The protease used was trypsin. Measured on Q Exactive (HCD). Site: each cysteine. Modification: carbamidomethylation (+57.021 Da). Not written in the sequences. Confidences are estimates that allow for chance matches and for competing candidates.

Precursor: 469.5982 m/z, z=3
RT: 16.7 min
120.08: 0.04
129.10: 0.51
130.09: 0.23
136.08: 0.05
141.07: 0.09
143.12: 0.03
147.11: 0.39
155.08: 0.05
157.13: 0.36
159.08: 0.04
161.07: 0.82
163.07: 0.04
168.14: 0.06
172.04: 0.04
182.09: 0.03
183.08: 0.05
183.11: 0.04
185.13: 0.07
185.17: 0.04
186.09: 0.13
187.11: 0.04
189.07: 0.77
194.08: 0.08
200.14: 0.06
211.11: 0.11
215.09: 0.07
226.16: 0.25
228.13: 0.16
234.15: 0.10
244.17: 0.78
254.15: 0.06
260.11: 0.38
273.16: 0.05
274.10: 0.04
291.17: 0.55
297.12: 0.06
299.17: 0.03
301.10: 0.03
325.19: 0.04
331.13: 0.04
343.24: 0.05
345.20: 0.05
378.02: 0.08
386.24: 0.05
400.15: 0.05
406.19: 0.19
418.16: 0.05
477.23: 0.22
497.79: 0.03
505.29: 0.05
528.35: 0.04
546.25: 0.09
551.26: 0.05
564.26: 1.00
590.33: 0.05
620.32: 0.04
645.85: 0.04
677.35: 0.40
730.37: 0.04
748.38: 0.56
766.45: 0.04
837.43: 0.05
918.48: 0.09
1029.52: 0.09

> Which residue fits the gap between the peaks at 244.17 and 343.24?
The interval measures 99.07 and matches valine (V), residue mass 99.07.

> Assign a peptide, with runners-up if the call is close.
1. VQANLDHTGKVPK [0.99]

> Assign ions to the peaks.
129.10 -> y(1)-H2O+ | 130.09 -> y(1)-NH3+ | 147.11 -> y(1)+ | 200.14 -> a(2)+ | 211.11 -> b(2)-NH3+ | 226.16 -> y(2)-H2O+ | 228.13 -> b(2)+ | 244.17 -> y(2)+ | 299.17 -> b(3)+ | 343.24 -> y(3)+ | 497.79 -> y(9)++ | 528.35 -> y(5)+ | 590.33 -> y(11)++ | 645.85 -> y(12)-NH3++ | 766.45 -> y(7)+

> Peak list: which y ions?
y1, y2, y3, y5, y7, y9 and y11.

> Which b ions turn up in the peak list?
b2 and b3.